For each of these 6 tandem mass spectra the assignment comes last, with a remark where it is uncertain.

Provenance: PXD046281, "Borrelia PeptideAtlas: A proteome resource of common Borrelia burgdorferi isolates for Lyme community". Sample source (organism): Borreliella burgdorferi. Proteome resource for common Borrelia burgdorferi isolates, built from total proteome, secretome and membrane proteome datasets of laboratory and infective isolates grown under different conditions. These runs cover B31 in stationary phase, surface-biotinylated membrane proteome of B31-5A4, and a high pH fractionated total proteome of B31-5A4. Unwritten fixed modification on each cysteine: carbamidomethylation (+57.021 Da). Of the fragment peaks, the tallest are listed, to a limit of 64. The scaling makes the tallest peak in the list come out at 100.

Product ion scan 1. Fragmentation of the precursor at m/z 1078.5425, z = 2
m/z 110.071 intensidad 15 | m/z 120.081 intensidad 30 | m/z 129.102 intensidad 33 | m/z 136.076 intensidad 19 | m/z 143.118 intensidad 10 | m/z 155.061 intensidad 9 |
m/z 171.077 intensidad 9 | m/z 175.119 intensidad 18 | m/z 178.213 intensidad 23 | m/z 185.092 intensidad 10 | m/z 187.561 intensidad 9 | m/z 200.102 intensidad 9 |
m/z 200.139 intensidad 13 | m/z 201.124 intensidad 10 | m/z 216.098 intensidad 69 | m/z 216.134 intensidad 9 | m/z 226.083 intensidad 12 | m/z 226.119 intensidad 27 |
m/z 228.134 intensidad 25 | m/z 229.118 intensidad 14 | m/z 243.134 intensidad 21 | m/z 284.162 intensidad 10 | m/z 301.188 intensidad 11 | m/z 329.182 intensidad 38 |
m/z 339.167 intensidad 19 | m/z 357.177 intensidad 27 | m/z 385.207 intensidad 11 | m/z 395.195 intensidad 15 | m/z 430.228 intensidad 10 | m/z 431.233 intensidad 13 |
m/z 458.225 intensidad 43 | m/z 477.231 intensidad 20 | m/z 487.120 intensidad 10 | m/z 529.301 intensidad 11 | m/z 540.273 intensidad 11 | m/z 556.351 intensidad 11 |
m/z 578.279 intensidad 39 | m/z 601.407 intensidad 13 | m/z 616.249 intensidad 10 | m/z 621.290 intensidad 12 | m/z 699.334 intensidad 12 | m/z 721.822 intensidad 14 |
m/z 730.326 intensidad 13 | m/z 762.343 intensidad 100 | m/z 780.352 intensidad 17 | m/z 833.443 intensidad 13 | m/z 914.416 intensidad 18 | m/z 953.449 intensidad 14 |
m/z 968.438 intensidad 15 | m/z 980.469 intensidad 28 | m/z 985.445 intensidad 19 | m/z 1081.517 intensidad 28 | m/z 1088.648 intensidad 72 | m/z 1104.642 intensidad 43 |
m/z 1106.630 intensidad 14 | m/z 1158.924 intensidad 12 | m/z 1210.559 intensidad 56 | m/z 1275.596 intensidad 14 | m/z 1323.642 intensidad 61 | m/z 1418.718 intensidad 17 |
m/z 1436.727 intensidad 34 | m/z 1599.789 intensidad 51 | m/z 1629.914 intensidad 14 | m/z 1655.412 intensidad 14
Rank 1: TNLEVYLLETSLW[Oxidation]TGGSEK
Probability correct: 0.99
Other contenders: none
Mods: oxidation on W13 | Elemental formula: C96H150N22O34 | Precursor error: +0.9 ppm
Ion assignments: 129.10 (y1-18), 136.08 (immonium Y), 200.14 (int NL-28), 201.12 (int SL), 216.10 (b2), 228.13 (int NL), 229.12 (int EV), 243.13 (int LE), 301.19 (a3), 329.18 (b3), 339.17 (int NLE-18), 357.18 (int NLE), 430.23 (a4), 458.23 (b4), 477.23 (y5), 578.28 (y6), 762.34 (y7-18), 780.35 (y7), 833.44 (b7), 980.47 (y9), 1081.52 (y10), 1210.56 (y11), 1323.64 (y12), 1418.72 (y13-18), 1436.73 (y13), 1599.79 (y14)

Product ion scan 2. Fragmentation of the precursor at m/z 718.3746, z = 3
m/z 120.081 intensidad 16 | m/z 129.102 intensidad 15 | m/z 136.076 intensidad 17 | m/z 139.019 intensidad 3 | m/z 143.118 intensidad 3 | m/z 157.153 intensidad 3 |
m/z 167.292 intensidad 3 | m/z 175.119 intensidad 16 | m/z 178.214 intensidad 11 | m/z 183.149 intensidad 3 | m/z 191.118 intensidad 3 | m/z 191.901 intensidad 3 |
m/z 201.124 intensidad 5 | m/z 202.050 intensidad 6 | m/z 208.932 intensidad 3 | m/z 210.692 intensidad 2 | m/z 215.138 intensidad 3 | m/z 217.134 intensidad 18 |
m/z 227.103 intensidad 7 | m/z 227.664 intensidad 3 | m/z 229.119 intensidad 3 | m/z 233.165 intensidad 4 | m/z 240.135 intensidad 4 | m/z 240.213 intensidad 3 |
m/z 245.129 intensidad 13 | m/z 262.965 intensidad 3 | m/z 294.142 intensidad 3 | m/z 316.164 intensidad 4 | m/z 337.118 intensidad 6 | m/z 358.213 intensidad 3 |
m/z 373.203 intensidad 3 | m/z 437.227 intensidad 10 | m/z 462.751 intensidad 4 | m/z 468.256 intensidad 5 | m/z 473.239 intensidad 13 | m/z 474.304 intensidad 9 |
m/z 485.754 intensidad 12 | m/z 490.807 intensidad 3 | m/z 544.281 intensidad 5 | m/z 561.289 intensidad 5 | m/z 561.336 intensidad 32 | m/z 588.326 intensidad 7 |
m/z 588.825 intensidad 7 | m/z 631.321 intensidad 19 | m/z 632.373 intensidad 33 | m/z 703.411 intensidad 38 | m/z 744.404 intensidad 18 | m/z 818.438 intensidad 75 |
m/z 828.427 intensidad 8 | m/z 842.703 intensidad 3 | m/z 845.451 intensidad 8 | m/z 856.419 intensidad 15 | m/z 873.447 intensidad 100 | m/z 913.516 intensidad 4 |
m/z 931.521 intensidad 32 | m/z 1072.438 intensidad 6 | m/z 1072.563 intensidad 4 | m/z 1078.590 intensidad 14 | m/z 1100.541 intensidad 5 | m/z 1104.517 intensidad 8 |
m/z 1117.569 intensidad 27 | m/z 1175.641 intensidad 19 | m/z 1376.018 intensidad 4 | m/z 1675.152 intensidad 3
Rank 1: no reliable match

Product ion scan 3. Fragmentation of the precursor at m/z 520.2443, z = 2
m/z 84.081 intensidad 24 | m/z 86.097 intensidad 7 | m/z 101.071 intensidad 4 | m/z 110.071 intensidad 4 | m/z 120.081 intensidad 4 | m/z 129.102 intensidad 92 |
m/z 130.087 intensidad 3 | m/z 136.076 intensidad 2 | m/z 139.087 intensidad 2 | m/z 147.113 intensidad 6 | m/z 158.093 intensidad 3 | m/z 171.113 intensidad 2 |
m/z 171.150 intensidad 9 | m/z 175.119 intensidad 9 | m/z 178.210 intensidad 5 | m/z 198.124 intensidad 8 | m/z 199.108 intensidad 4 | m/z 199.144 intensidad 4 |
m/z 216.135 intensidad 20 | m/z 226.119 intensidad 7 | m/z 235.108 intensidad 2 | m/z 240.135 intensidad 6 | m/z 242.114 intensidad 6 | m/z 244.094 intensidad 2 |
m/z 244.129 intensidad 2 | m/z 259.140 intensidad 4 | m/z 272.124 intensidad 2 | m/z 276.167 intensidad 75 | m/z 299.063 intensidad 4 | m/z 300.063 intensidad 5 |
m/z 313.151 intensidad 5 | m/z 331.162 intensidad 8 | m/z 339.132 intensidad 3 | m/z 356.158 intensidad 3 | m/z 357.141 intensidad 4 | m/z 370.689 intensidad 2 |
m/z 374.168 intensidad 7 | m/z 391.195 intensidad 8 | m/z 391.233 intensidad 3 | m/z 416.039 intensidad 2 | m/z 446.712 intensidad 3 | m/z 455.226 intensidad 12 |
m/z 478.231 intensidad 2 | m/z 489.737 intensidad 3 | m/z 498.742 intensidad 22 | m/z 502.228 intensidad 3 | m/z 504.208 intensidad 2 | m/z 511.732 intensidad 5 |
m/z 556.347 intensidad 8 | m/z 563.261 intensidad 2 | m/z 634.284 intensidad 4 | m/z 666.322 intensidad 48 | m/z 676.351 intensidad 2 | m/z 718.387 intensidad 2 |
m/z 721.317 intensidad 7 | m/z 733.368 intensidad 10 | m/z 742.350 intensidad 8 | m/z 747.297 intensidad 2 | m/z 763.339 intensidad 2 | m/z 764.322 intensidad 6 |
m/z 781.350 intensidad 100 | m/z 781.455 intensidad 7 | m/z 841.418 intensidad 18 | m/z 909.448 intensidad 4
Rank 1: [Acetyl]-SKDFQDTR via the M+1 peak
Probability correct: 0.90
Other contenders: none
Mods: acetylation on the N-terminus | Elemental formula: C43H67N13O17
Ion assignments: 84.08 (immonium K-17), 101.07 (immonium Q), 120.08 (immonium F), 158.09 (y1-17), 175.12 (y1), 216.14 (int KD-28), 240.14 (b2-18), 244.09 (int QD), 244.13 (int KD), 259.14 (y2-17), 276.17 (y2), 374.17 (y3-17), 391.20 (y3), 446.71 (y7-17^2+), 455.23 (y7^2+), 502.23 (b4-18), 666.32 (y5), 764.32 (y6-17), 781.35 (y6), 909.45 (y7)

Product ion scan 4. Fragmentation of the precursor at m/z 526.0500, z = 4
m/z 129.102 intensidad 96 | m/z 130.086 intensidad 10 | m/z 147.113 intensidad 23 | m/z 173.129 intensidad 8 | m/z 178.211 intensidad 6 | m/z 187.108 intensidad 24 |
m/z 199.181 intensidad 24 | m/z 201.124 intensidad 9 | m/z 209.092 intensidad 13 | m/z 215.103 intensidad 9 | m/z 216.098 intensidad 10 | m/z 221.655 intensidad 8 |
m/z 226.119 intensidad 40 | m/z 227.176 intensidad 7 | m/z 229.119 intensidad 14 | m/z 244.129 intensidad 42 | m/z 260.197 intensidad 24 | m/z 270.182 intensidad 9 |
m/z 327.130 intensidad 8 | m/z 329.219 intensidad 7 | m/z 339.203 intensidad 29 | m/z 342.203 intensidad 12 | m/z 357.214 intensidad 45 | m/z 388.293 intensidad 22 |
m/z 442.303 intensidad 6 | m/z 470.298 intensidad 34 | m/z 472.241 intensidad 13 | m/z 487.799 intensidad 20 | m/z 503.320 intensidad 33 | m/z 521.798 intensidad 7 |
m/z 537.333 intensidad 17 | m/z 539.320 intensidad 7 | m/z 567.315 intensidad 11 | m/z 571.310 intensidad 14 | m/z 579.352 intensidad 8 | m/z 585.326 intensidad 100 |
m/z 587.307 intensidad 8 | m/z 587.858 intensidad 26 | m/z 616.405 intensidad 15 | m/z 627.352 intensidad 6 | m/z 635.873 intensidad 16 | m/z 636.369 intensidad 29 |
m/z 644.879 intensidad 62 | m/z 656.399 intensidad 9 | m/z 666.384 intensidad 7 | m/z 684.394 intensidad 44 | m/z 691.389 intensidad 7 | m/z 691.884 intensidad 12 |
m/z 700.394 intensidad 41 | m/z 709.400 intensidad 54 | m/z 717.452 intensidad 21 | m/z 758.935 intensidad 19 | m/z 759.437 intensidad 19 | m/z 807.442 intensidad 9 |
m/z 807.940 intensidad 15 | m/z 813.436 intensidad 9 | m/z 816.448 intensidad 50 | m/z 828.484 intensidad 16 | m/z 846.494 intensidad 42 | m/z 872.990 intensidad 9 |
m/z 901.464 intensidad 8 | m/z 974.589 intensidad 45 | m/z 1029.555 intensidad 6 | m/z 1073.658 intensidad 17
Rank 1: unassigned

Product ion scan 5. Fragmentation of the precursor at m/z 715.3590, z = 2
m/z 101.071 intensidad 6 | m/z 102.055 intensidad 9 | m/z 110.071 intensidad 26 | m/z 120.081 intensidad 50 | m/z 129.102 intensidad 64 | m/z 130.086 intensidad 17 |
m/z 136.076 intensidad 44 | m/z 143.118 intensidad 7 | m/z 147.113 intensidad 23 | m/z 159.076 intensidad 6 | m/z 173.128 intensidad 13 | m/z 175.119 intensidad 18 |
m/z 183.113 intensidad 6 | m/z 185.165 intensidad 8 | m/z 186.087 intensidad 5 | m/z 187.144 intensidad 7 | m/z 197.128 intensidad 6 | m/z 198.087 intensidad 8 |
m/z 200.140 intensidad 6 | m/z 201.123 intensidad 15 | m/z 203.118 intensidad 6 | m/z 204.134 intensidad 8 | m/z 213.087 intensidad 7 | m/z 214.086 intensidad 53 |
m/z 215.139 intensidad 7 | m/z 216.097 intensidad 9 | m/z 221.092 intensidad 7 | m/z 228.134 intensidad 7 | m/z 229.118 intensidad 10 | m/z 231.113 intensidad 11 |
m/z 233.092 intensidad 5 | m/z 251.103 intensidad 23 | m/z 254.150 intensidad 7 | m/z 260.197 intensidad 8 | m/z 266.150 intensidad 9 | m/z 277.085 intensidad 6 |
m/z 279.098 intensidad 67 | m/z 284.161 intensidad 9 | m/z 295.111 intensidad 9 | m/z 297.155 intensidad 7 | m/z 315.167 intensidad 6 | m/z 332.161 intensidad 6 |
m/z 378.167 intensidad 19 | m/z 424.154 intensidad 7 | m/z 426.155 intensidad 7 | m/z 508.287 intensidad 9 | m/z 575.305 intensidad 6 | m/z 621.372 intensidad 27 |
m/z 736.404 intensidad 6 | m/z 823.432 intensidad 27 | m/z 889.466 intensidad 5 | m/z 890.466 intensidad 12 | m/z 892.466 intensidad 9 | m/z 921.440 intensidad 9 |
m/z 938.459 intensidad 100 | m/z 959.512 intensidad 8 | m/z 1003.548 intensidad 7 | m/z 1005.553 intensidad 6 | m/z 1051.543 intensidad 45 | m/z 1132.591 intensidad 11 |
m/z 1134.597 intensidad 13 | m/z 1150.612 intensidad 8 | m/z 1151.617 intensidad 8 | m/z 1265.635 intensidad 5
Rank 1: YDVIN[Deamidated]SDIGYIR via the M+1 peak
Probability correct: 0.99
Other contenders: none
Mods: deamidation on N5 | Elemental formula: C64H97N15O22
Ion assignments: 136.08 (immonium Y), 175.12 (y1), 201.12 (int IN[Deamidated]-28), 221.09 (int GY), 229.12 (int IN[Deamidated]), 251.10 (a2), 279.10 (b2), 378.17 (b3), 508.29 (y4), 621.37 (y5), 736.40 (y6), 823.43 (y7), 938.46 (y8), 1051.54 (y9), 1132.59 (y10-18), 1150.61 (y10), 1151.62 (y10 13C), 1265.64 (y11)

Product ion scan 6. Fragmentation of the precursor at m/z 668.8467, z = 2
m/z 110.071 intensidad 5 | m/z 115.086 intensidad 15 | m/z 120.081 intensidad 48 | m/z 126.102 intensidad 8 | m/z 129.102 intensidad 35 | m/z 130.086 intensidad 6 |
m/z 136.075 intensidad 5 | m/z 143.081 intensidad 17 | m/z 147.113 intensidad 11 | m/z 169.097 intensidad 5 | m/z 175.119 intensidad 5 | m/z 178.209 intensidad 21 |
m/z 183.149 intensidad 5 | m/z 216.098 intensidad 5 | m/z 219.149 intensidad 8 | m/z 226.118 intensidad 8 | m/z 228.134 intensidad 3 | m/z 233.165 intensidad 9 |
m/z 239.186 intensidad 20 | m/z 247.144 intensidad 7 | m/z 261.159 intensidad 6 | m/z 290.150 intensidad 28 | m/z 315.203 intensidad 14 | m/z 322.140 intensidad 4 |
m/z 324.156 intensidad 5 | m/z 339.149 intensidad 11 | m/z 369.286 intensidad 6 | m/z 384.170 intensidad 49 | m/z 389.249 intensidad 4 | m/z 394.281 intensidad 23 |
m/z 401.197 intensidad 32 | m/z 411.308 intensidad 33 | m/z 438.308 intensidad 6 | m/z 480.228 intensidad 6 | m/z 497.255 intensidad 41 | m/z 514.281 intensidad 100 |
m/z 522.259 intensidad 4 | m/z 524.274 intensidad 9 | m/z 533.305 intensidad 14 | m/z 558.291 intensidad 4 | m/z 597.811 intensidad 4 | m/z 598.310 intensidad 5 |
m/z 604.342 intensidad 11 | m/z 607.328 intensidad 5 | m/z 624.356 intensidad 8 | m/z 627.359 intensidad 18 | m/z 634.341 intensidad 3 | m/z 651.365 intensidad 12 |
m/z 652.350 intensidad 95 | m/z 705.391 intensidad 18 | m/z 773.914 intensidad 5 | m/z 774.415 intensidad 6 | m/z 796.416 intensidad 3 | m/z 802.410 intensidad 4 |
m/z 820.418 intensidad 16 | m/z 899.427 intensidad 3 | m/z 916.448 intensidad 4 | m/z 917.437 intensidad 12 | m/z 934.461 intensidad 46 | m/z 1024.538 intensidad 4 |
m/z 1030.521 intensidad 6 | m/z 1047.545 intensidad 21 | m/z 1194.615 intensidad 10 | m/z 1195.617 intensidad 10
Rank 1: [Acetyl]-VFLNDTAGSNKK via the M+1 peak
Probability correct: 0.99
Other contenders: none
Mods: acetylation on the N-terminus | Elemental formula: C58H94N16O20
Ion assignments: 120.08 (immonium F), 129.10 (y1-18), 130.09 (y1-17), 147.11 (y1), 216.10 (int AGS), 261.16 (a2), 389.25 (y3), 524.27 (y10^2+), 533.31 (y5), 597.81 (y11^2+), 598.31 (y11^2+ 13C), 604.34 (y6), 705.39 (y7), 802.41 (y8-18), 820.42 (y8), 916.45 (y9-18), 917.44 (y9-17), 934.46 (y9), 1030.52 (y10-17), 1047.55 (y10), 1194.62 (y11), 1195.62 (y11 13C)